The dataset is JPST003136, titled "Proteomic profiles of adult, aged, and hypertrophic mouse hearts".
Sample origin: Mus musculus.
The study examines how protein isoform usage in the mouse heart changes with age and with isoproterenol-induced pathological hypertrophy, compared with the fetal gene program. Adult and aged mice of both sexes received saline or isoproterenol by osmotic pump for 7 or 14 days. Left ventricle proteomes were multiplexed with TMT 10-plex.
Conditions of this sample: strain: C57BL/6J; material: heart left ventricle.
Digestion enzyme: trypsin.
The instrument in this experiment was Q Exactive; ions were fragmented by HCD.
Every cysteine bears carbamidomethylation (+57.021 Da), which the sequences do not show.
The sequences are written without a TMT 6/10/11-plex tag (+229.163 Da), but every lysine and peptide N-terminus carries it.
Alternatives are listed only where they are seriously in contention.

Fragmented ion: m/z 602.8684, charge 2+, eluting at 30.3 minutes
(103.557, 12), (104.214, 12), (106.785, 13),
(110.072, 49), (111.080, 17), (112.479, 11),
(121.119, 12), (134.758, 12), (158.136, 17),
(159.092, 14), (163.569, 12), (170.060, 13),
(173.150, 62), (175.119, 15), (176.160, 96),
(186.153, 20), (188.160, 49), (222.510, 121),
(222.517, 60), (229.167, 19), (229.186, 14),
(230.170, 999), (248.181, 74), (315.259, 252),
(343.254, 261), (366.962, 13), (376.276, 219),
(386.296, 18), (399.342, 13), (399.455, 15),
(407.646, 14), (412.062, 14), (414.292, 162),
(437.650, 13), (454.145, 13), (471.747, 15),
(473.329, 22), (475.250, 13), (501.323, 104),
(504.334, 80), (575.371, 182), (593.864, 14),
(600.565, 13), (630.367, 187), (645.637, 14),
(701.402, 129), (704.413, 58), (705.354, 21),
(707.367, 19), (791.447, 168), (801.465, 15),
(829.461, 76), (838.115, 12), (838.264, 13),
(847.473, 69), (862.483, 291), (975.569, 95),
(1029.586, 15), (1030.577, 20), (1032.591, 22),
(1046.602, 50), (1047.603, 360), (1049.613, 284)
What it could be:
1. IASEAQK (55%)
2. LASEAQK (45%)
These differ only by I and L, which have the same mass.
Observed mass: 1203.722 Da
Annotated peaks (top candidate): 376.276 -> y1, 504.334 -> y2, 575.371 -> y3, 704.413 -> y4, 791.447 -> y5, 862.483 -> y6, 343.254 -> b1, 414.292 -> b2, 501.323 -> b3, 630.367 -> b4, 701.402 -> b5, 829.461 -> b6, 315.259 -> a1, 386.296 -> a2, 473.329 -> a3, 801.465 -> a6, 593.864 -> precursor-18(2+), 230.170 -> intact tag